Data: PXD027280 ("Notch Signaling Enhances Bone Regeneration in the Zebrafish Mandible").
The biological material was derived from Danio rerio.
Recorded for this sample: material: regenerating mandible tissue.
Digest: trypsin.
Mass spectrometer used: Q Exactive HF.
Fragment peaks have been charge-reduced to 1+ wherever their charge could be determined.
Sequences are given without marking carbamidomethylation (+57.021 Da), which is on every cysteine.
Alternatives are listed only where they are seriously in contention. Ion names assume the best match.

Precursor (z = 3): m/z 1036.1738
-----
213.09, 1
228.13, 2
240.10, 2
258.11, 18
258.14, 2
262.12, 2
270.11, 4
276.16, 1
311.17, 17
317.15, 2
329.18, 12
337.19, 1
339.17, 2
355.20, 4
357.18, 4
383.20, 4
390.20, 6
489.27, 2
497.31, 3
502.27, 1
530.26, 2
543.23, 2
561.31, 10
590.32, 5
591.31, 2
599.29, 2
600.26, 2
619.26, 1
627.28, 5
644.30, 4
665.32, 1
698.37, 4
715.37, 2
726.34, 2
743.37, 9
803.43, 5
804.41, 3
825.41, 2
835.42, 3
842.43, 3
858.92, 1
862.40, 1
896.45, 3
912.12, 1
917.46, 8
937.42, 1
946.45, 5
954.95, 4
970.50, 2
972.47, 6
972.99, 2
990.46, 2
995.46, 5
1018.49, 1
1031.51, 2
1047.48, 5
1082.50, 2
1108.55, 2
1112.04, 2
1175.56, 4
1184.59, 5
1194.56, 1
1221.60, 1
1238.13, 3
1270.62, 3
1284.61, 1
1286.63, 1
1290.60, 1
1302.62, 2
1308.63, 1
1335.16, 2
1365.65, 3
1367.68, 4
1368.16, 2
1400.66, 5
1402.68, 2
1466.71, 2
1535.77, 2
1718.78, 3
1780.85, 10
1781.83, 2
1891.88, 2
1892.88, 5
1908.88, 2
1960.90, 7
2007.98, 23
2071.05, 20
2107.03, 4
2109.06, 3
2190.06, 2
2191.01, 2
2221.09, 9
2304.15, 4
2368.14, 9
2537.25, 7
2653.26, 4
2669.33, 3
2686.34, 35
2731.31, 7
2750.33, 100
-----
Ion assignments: internal PD = 213.09, internal VQ = 228.13, b3-H2O = 240.10, b3 = 258.11, internal FN = 262.12, internal PDG = 270.11, a4 = 329.18, b4-H2O = 339.17, b4 = 357.18, y5-CH4SO = 497.31, internal PDGLF = 530.26, y5 = 561.31, internal PDGLFN = 644.30, y6 = 698.37, y15-NH3 2+ = 825.41, y7 = 835.42, y18-NH3 2+ = 946.45, y18 2+ = 954.95, y8 = 995.46, b11-NH3 = 1082.50, y9 = 1108.55, y22-H2O 2+ = 1175.56, y22 2+ = 1184.59, y10 = 1221.60, y12 = 1365.65, y13 = 1466.71, y17 = 1780.85, b19-NH3 = 1781.83, y18-NH3 = 1891.88, y18 = 1908.88, y19 = 2007.98, y20 = 2107.03, y21 = 2221.09, y22-CH4SO = 2304.15, y22 = 2368.14, y25 = 2653.26, y26-CH4SO = 2686.34, y26 = 2750.33
Sequence: EAGVPDGLFNVVQGGAETGSLLCHHPM[+15.9949]VAK (confidence 0.99)
Mods: oxidation on M27; Mass error: -0.5 ppm; Matched intensity: 59%; Bonds covered: 17 of 29; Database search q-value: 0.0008; Protein match: 4-trimethylaminobutyraldehyde dehydrogenase A (aldh9a1a, Q7ZVB2); Order taken from the database: E1-G3, D6-L8, G14-E17, G19-S20, P26-K30